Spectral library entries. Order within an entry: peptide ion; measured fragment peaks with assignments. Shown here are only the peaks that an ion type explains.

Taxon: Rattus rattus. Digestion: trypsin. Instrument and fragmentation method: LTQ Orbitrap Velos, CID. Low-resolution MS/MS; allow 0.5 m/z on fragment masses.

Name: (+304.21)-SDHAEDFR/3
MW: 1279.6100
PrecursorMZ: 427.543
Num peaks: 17
305.27 30 y2-NH3
313.85 82 b3-H2O(2+)
322.40 999 y2
349.36 27 b4-H2O(2+)
358.28 100 b4(2+)
387.87 40 y6(2+)
392.39 24 b1
437.32 21 y3
471.36 177 b6-H2O(2+)
480.37 852 b6(2+)
507.29 248 b2
508.30 36 b2 M+1
566.28 75 y4
567.30 23 y4 M+1
637.33 134 y5
638.33 46 y5 M+1
644.37 38 b3
Confidence: very strong